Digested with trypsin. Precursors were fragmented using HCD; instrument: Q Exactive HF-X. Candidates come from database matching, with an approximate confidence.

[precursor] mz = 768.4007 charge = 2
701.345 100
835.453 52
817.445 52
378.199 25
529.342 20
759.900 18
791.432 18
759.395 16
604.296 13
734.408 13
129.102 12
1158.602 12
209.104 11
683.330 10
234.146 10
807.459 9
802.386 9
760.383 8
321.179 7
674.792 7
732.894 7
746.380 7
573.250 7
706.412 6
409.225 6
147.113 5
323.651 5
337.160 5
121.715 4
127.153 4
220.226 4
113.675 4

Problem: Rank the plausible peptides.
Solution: {"AHQRQLTPPEGSSK": "99%"}

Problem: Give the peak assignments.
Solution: 129.102 = y1-H2O; 147.113 = y1; 209.104 = b2; 234.146 = y2; 321.179 = y3; 337.160 = b3; 378.199 = y4; 409.225 = b7-H2O++; 604.296 = y6; 683.330 = y7-H2O; 701.345 = y7; 706.412 = a6; 732.894 = y13++; 734.408 = b6; 759.395 = parent-H2O++; 759.900 = parent-NH3++; 802.386 = y8; 807.459 = a7; 817.445 = b7-H2O; 835.453 = b7; 1158.602 = b10

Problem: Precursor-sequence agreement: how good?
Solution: The calculated m/z comes out at 768.3999, for an error of +1.1 ppm.

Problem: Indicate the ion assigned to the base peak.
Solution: m/z 701.345: y7, the last 7 residues (PPEGSSK), charge 1+.